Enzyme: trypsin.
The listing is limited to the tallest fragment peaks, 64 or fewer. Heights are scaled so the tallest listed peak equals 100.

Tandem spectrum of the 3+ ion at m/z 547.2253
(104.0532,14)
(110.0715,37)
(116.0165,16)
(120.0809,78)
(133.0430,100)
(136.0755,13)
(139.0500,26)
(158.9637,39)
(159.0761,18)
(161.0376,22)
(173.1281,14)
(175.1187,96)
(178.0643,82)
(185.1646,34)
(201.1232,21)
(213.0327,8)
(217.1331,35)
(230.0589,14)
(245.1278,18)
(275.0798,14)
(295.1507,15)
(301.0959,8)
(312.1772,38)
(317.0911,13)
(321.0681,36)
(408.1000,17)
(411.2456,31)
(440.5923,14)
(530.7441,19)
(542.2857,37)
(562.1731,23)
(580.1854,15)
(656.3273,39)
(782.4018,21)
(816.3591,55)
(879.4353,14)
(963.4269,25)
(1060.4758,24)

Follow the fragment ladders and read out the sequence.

Precursor m/z 547.2253 at 3+ works out to 1638.654 Da neutral mass.

y series from the C-terminal end, starting value H2O + H+ (19.018):
y1 175.1187: +156.1009 = R
y2 312.1772: +137.0585 = H
y3 411.2456: +99.0684 = V
y4 542.2857: +131.0401 = M
y5 656.3273: +114.0416 = N
y6 816.3591: +160.0318 = C(+57.02)
y7 963.4269: +147.0678 = F
y8 1060.4758: +97.0489 = P
Last y -> MH+ (whole peptide): 579.19 = an open gap

From a start of one proton (1.007), the b ions read from the N-terminal end:
b2 321.0681: +320.0608 = possibly C(+57.02) + C(+57.02)
b3 408.1000: +87.0319 = S
b5 580.1854: +172.0854 = possibly A + T (order not shown)

So far the sequence reads [320.0608]S[172.0854]PFC(cam)NMVHR, with masses in place of the unread parts.

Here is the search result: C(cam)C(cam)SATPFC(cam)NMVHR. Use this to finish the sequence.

Gap 320.0608 -> C(cam)C(cam) (320.061)
Gap 172.0854 -> AT (172.085)
The whole peptide comes to 1638.652 Da, against 1638.654 measured.

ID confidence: 99%
Marked peaks:
| m/z | ion |
|---|---|
| 175.12 | y1 |
| 312.18 | y2 |
| 411.25 | y3 |
| 542.29 | y4 |
| 656.33 | y5 |
| 816.36 | y6 |
| 963.43 | y7 |
| 1060.48 | y8 |
| 530.74 | y8^2+ |
| 321.07 | b2 |
| 408.10 | b3 |
| 580.19 | b5 |
| 295.15 | y2-17 |
| 562.17 | b5-18 |
| 133.04 | a1 |
| 159.08 | internal-SA |
| 217.13 | internal-PF-28 |
| 245.13 | internal-PF |
| 275.08 | internal-C(cam)N |
| 104.05 | imm(M) |
| 110.07 | imm(H) |
| 120.08 | imm(F) |